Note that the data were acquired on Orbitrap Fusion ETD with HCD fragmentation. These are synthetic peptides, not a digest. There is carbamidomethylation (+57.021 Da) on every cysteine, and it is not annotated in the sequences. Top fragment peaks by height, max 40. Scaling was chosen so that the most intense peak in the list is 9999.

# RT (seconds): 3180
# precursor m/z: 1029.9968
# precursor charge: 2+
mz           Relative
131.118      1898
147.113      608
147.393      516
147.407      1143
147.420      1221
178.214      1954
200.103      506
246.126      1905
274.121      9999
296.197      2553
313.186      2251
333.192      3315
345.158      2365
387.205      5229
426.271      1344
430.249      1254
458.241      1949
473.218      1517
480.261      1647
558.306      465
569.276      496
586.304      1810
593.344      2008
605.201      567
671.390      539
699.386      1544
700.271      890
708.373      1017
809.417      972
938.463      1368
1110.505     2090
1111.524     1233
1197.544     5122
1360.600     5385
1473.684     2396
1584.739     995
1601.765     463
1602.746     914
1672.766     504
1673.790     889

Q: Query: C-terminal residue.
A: Lysine, symbol K.

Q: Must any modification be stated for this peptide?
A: None to report.

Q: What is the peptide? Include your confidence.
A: LCLAQLYSGDETDLFWK, 0.99

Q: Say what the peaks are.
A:
mz,ion
147.11,y1
200.10,internal AQ
246.13,a2
274.12,b2
313.19,internal LAQ
333.19,y2
345.16,internal CLA
387.21,b3
426.27,internal LAQL
430.25,a4
458.24,b4
473.22,internal CLAQ
480.26,y3
558.31,a5
569.28,b5-NH3
586.30,b5
593.34,y4
671.39,a6
699.39,b6
708.37,y5
809.42,y6
938.46,y7
1110.51,y9
1111.52,y9 isotope
1197.54,y10
1360.60,y11
1473.68,y12
1584.74,y13-NH3
1601.77,y13
1672.77,y14
1673.79,y14 isotope

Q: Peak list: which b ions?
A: b2, b3, b4, b5 and b6.

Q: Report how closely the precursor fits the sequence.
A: Calculated m/z: 1029.9957; error: +1.1 ppm.

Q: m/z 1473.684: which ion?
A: m/z 1473.684 is labelled y12, which refers to the last 12 residues (LYSGDETDLFWK), charge 1+.

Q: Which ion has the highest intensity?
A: m/z 274.121 is labelled b2, which refers to the first 2 residues (LC), charge 1+.